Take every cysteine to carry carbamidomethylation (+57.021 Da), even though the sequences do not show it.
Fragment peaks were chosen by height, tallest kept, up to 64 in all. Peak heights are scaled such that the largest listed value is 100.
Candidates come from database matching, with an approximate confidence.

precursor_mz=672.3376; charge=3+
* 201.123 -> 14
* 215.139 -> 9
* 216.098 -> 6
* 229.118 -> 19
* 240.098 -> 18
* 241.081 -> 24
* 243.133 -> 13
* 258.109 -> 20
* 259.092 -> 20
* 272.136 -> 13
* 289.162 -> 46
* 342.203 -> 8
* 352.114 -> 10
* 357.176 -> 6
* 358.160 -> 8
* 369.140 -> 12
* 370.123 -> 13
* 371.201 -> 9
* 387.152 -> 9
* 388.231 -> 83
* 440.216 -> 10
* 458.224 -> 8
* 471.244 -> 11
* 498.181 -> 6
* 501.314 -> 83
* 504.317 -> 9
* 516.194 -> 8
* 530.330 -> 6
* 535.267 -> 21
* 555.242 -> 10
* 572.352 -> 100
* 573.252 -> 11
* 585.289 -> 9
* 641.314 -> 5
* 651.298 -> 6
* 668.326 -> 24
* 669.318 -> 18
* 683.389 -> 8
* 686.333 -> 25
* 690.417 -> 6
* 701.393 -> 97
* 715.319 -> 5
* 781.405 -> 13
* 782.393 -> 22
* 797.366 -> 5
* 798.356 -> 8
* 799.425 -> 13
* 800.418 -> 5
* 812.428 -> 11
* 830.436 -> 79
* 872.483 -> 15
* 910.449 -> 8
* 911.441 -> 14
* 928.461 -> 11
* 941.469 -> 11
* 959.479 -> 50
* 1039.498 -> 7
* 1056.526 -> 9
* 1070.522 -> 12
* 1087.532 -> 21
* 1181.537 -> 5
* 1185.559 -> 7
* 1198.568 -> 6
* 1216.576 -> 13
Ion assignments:
ion	m/z
y2+	289.162
y3+	388.231
y4+	501.314
y5+	572.352
y6+	701.393
y7+	830.436
y8+	959.479
y9+	1087.532
y10+	1216.576
b2+	229.118
b3+	342.203
b4+	471.244
b5+	585.289
b6+	686.333
b7+	799.425
b8+	928.461
b9+	1056.526
b10+	1185.559
y2-NH3+	272.136
y3-NH3+	371.201
y6-H2O+	683.389
y7-H2O+	812.428
y8-H2O+	941.469
y9-NH3+	1070.522
y9-H2O++	535.267
y10-H2O+	1198.568
b6-H2O+	668.326
b7-H2O+	781.405
b7-NH3+	782.393
b8-H2O+	910.449
b8-NH3+	911.441
b9-NH3+	1039.498
a2+	201.123
internal TL	215.139
internal NT	216.098
internal EQ-H2O	240.098
internal EQ(+0.98)-H2O	241.081
internal LE	243.133
internal EQ	258.109
internal EQ(+0.98)	259.092
internal LEN	357.176
internal DLE	358.160
internal EQE-H2O	369.140
internal EQE	387.152
internal LENT	458.224
internal EQEQ(+0.98)	516.194
Match: IDLENTLEQEQ(+0.98)EALVNR - near certain
Modified residues: deamidation on Q11
Calculated mass: 2013.9855 Da
Share of listed intensity explained: 87%
Bond coverage: 14 of 16
Protein: Coiled-coil domain-containing protein 6 (CCDC6, Q16204)

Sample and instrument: Sample species: Homo sapiens. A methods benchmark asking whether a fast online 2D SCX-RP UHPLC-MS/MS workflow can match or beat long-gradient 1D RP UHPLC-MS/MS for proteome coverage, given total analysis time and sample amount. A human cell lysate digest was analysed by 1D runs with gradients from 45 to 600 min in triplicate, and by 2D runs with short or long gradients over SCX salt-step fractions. Sample conditions: run type: fraction series; material: cell lysate tryptic digest; method: 2D SCX-RP UHPLC-MS/MS, long gradients; fraction: SCX 10 mM salt step. Digestion enzyme: trypsin. These are HCD spectra.